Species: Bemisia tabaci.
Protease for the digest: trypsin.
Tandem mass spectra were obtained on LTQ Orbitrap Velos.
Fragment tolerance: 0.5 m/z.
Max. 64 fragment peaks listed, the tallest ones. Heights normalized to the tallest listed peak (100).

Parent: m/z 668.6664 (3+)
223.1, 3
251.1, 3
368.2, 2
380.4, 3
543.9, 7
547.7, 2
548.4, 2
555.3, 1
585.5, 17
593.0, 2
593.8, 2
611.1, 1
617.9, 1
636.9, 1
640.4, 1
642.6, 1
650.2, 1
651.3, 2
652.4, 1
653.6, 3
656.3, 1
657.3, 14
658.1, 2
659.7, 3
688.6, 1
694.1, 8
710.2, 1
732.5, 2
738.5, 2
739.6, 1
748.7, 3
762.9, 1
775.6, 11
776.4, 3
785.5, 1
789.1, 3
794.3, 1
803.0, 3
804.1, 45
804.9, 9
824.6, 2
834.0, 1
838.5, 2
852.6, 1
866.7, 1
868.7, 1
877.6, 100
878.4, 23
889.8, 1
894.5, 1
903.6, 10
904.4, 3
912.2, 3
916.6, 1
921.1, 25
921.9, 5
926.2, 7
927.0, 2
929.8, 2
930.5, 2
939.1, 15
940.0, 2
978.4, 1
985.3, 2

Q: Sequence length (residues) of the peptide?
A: Length: 17 residues.

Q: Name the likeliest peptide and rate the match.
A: YSFGYNADLGDKNILWK - 99%

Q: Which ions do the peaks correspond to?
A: [(877.6, "y15^2"), (804.1, "y14^2"), (921.1, "y16^2"), (585.5, "y15^3"), (657.3, "b12-18^2"), (775.6, "y13^2"), (694.1, "y12^2"), (543.9, "y9^2"), (251.1, "b2"), (223.1, "a2")]

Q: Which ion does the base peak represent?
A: The ion at m/z 877.6 is y15^2, corresponding to the last 15 residues (FGYNADLGDKNILWK), charge 2+.

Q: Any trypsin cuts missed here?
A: The sequence shows 1: after K12.

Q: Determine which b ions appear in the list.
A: b2.